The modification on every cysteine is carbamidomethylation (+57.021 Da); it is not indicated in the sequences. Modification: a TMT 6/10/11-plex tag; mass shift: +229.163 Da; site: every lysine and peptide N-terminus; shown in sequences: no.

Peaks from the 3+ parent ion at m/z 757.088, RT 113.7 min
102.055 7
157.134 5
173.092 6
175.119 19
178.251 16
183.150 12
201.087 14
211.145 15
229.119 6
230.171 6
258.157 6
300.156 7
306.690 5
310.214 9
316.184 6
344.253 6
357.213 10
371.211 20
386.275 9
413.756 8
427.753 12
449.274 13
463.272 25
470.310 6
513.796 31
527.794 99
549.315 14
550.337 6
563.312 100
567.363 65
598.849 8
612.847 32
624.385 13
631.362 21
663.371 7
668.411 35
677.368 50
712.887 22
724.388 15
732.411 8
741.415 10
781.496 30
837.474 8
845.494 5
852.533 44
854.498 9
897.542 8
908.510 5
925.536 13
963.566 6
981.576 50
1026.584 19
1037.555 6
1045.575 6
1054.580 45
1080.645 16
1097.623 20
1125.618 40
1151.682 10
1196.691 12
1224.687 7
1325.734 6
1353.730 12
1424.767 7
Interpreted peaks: y1+ +R at 175.119 | y5+ at 631.362 | y5++ at 316.184 | y6+ +T at 732.411 | y7+ +L at 845.494 | y9+ +EA at 1045.575 | b1+ +R at 386.275 | b3++ +PE at 306.690 | b4+ +E at 741.415 | b4++ at 371.211 | b5+ +L at 854.498 | b5++ at 427.753 | b6+ +A at 925.536 | b6++ at 463.272 | b7+ +E at 1054.580 | b7++ at 527.794 | b8+ +A at 1125.618 | b8++ at 563.312 | b9+ +V at 1224.687 | b9++ at 612.847 | b10+ +E at 1353.730 | b10++ at 677.368 | b11+ +A at 1424.767 | b11++ at 712.887 | y2-CH4SO+ at 258.157 | y4-CH4SO+ at 470.310 | y5-CH4SO+ at 567.363 | y6-CH4SO+ at 668.411 | y7-CH4SO+ at 781.496 | y8-CH4SO+ at 852.533 | y9-CH4SO+ at 981.576 | y10-CH4SO+ at 1080.645 | y11-CH4SO+ at 1151.682 | b4-NH3+ at 724.388 | b5-NH3+ at 837.474 | b6-NH3+ at 908.510 | b7-NH3+ at 1037.555 | a6+ at 897.542 | a7+ at 1026.584 | a8+ at 1097.623 | a9+ at 1196.691 | a10+ at 1325.734 | internal AE-CO at 173.092 | internal PL-CO at 183.150 | internal AE at 201.087 | internal PL at 211.145 | internal VE at 229.119 | internal EAV at 300.156 | internal PLV at 310.214 | imm(E) at 102.055 | whole tag at 230.171
Shortlist:
#1 RPEELAEAVEALTPLVM(ox)R (0.99)
Mods: oxidation on M17
Elemental formula: C96[13C]4H170N25[15N]O31S
Calculated mass: 2268.2351 Da
Explained intensity: 88%
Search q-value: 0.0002
Organism: Desulfitobacterium hafniense
Observed mass: 2268.242 Da

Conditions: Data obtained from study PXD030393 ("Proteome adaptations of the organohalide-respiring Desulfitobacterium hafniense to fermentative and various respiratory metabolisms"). Derived from Desulfitobacterium hafniense DCB-2. Sample details: strain: DCB-2; material: cells; extract: OFF-Gel peptide fraction; fraction: 02. Protease for the digest: trypsin. Spectra were recorded on Orbitrap Fusion Lumos using HCD fragmentation.